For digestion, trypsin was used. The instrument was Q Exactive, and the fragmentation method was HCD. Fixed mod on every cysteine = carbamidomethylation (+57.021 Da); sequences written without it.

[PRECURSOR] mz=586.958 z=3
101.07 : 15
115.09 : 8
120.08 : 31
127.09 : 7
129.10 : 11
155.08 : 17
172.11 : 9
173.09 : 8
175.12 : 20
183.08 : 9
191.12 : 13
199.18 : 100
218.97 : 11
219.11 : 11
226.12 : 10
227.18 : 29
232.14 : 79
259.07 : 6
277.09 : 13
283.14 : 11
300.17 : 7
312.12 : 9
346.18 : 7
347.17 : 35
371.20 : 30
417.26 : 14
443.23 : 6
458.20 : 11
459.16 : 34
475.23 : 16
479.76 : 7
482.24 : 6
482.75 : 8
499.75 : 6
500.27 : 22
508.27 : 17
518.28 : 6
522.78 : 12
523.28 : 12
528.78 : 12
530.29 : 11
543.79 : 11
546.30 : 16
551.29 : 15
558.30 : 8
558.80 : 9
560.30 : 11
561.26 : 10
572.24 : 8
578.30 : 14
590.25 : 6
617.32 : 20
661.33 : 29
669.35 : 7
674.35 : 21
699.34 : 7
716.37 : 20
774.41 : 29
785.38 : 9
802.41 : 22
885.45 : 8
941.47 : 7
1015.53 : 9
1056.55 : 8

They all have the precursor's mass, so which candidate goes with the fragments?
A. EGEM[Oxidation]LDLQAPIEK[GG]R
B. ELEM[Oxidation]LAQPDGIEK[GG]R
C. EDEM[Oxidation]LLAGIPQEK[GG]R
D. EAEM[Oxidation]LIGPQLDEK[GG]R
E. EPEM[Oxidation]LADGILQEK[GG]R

Pick D, EAEM[Oxidation]LIGPQLDEK[GG]R. Matches among the b and y ions: 3 for A, 5 for B, 4 for C, 9 for D and 4 for E.

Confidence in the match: 90%
Ions assigned:
175.12	y1
417.26	y2
546.30	y3
661.33	y4
774.41	y5
500.27	y7^2
1056.55	y8
528.78	y8^2
590.25	b5
885.45	y6-17
443.23	y6-17^2
183.08	b2-18
312.12	b3-18
459.16	b4-18
572.24	b5-18
173.09	a2
283.14	internal GPQ
101.07	imm(Q)